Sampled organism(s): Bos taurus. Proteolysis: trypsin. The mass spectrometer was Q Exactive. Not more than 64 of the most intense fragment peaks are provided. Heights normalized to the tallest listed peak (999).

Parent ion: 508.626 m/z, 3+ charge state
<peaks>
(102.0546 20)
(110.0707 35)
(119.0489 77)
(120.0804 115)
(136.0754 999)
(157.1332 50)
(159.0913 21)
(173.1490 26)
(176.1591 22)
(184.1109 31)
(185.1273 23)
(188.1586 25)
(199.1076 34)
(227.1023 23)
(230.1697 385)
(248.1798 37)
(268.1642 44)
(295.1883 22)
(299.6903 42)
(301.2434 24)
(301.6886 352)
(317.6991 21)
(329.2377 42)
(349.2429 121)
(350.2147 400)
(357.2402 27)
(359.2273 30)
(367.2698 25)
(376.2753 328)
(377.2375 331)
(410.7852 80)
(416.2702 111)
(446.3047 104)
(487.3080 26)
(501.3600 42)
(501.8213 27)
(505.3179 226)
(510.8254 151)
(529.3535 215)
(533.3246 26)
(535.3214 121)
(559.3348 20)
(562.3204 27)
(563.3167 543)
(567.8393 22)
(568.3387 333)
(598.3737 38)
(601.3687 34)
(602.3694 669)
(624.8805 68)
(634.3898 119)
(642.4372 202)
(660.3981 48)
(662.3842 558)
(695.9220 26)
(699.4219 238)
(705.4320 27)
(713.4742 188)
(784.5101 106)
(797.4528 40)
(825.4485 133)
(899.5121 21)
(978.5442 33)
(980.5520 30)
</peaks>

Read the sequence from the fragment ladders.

In neutral form, the 3+ precursor at m/z 508.626 has a mass of 1522.856 Da.

y ladder as read from the C-terminus, with water plus a proton (19.018) as the base:
y1 376.2753: +357.2575 = K(+229.16)
y2 505.3179: +129.0426 = E
y3 602.3694: +97.0515 = P
y4 699.4219: +97.0525 = P
Difference between MH+ and the last y ion: 824.44 = an unassigned stretch

b ladder (N-terminus first), start = proton (1.007):
b1 377.2375: +376.2302 = F with the terminal +229.16
b2 563.3167: +186.0792 = W
b3 662.3842: +99.0675 = V
b4 825.4485: +163.0643 = Y

Assigned peptide [TMT6plex]-FWVYPPEK[TMT6plex], theoretical mass 1522.859 Da.

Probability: 99%
Ion assignments: 136.0754 = imm(Y), 602.3694 = y3, 662.3842 = b3, 563.3167 = b2, 350.2147 = y4++, 230.1697 = whole tag, 301.6886 = y3++, 377.2375 = b1, 376.2753 = y1, 699.4219 = y4, 505.3179 = y2, 825.4485 = b4, 535.3214 = a2, 349.2429 = a1, 634.3898 = a3, 120.0804 = imm(F), 797.4528 = a4, 199.1076 = internal PE-CO, 487.3080 = y2-H2O, 227.1023 = internal PE, 159.0913 = imm(W), 102.0546 = imm(E)
Apparently also in the isolation window: [TMT6plex]-VSILAAIDEASK[TMT6plex]K[TMT6plex] [z=4] - 416.2702 = b2, 529.3535 = b3, 642.4372 = b4, 713.4742 = b5, 784.5101 = b6